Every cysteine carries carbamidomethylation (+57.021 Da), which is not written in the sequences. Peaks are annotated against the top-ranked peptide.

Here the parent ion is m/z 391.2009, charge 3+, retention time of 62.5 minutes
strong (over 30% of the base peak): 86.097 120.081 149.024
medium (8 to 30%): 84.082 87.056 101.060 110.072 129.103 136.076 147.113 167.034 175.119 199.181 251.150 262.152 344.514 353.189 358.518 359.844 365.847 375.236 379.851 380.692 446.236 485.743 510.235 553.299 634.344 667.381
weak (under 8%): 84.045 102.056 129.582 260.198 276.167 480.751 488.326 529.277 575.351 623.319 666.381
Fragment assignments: {"y1 +R": 175.119, "y2 +T": 276.167, "y4 +SM[Oxidation]": 510.235, "y5 +L": 623.319, "y6^2 +H": 380.692, "y8^2 +SL": 480.751, "y9^2 +P": 529.277, "y9^3": 353.189, "y2-H2O^2": 129.582, "y4-CH4SO": 446.236, "a1": 87.056, "L/I immonium": 86.097, "H immonium": 110.072}
Proposed sequence: NPSLHLSM[Oxidation]TR (high, 99%)
Mods: oxidation on M8; Bond coverage: 7 of 9; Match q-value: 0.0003; From protein: Nucleolar protein 4 (NOP4, P37838); Protein's organism: Saccharomyces cerevisiae; Precursor neutral mass: 1170.581 Da

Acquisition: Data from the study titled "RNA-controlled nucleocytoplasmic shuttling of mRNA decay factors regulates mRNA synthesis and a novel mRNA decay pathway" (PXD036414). The biological source of the sample is Saccharomyces cerevisiae. The study asks how nucleocytoplasmic shuttling of the yeast mRNA decay factor Xrn1, imported by the karyopherin Kap120 through two nuclear localization sequences, controls mRNA synthesis and decay. Proteomics runs profile the interactome of FLAG-tagged Xrn1 purified from yeast. Conditions of this sample: treatment: anti-FLAG pull-down (bait Xrn1-FLAG); extract: SDS-PAGE in-gel tryptic digest. The proteins underwent trypsin digestion. Recorded with HCD fragmentation (instrument: Q Exactive).